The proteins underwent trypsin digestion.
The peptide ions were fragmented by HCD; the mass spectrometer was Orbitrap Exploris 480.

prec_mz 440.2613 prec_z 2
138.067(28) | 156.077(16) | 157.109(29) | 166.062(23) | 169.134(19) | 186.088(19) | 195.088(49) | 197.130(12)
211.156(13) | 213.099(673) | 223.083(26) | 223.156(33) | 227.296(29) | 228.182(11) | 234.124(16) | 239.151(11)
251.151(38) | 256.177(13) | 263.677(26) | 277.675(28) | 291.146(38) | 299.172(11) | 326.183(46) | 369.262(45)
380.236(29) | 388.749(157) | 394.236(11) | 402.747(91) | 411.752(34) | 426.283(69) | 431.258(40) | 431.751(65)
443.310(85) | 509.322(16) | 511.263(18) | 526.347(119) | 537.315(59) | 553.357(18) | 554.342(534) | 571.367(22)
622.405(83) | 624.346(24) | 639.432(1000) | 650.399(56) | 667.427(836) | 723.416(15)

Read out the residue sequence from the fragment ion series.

The precursor is at m/z 440.2613, its charge is 2+, and its neutral mass is 878.508 Da.

y ladder, read from the C-terminal end, beginning with water plus a proton (19.018):
y2 213.099: +194.081 = possibly G + H (order not shown)
y3 326.183: +113.084 = L/I
y5 511.263: +185.080 = possibly A + N, or G + Q (order not shown)
y6 624.346: +113.083 = L/I
y7 723.416: +99.070 = V
Gap from the last y ion to MH+: 156.10 = R

The b ladder begins at 1.007 (a proton) and is read from the N-terminus:
b2 256.177: +255.170 = possibly R + V (order not shown)
b3 369.262: +113.085 = L/I
b4 426.283: +57.021 = G
b5 554.342: +128.059 = Q
b6 667.427: +113.085 = L/I
From: last b ion; to: whole peptide (MH+ - H2O); difference: 194.08 = possibly G + H (order not shown)

Combined: RVLGQL[194.081 Da]. These steps give only the mass of each gap. Any L could be I.

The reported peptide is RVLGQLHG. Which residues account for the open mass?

- HG: calculated 194.080, observed 194.081
The peptide's calculated mass is 878.509 Da.

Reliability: firm
Annotated peaks:
213.099 y2
326.183 y3
511.263 y5
624.346 y6
723.416 y7
256.177 b2
369.262 b3
426.283 b4
554.342 b5
277.675 b5(2+)
667.427 b6
402.747 b7(2+)
195.088 y2-H2O
239.151 b2-NH3
537.315 b5-NH3
650.399 b6-NH3
394.236 b7-NH3(2+)
228.182 a2
526.347 a5
639.432 a6
431.258 prec-H2O(2+)
431.751 prec-NH3(2+)
186.088 internal-GQ
223.156 internal-LH-CO
251.151 internal-LH
299.172 internal-LGQ